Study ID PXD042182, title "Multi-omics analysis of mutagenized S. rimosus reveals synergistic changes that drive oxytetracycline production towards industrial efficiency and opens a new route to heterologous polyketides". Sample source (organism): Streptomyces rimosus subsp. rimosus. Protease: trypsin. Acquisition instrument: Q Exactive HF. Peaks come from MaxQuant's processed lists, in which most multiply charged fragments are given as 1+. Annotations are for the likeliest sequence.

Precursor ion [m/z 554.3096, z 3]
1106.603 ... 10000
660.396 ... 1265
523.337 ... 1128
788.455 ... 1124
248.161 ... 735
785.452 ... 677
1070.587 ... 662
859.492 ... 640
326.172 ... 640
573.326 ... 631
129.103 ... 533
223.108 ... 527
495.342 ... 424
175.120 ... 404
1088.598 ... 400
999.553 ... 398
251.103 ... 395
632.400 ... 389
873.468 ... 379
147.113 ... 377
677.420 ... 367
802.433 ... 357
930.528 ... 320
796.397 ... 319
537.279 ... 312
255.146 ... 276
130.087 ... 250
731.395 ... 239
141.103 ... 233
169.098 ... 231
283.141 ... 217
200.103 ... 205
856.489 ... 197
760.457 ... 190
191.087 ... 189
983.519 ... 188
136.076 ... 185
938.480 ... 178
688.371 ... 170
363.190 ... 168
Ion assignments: y1 147.113; y2 248.161; y3 363.190; y5 573.326; y7 731.395; y8 802.433; y9 873.468; b5 523.337; b6 660.396; b7 788.455; b8 859.492; b9 930.528; b11 1088.598; y1-H2O 129.103; y1-NH3 130.087; y10-H2O 983.519; b10-H2O 999.553; b11-H2O 1070.587; a5 495.342; a6 632.400; a7 760.457; PLD internal 326.172
Rank 1: RVPGLHQAASAPLDTK
ID confidence: firm, 99%
Theoretical neutral mass: 1659.9057 Da
Mass error: +0.8 ppm
Matched intensity: 43%
Bonds covered: 9 of 15
Protein: Dihydrolipoyl dehydrogenase (lpd2, A0ABY3Z5H4)
Observed mass: 1659.907 Da
Stretches of unproven order: R1-L5, S10-A11, P12-L13